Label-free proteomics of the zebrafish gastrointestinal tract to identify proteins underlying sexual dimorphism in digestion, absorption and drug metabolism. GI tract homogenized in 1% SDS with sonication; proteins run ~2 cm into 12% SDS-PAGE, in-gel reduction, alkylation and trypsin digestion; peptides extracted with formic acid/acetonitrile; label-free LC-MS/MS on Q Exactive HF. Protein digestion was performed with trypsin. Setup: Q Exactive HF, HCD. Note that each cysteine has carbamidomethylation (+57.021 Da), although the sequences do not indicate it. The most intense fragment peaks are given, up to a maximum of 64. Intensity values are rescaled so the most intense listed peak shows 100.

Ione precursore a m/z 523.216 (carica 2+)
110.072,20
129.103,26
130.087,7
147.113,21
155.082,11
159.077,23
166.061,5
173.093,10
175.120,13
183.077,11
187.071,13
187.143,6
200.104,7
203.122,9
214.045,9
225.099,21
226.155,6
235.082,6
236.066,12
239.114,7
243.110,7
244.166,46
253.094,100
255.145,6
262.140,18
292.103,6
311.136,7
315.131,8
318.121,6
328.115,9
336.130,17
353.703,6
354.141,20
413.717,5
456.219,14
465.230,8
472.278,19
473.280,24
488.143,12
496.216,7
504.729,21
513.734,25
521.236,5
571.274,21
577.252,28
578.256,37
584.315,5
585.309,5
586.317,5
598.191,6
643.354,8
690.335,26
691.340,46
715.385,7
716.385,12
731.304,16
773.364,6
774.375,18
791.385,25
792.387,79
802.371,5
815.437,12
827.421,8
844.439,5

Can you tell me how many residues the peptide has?
9 residues long.

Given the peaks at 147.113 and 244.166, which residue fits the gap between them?
The gap amounts to 97.053; the matching residue is proline (P) at residue mass 97.053.

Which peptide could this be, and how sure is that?
DAQCPDDPK - high

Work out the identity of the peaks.
129.103 is y1-18, 130.087 is y1-17, 147.113 is y1, 159.077 is a2, 187.071 is b2, 226.155 is y2-18, 244.166 is y2, 315.131 is b3, 571.274 is y5, 731.304 is y6
Looks chimeric with: DHTLGGQCR (2+), giving 175.120 is y1, 253.094 is b2, 354.141 is b3, 577.252 is y5, 690.335 is y6, 791.385 is y7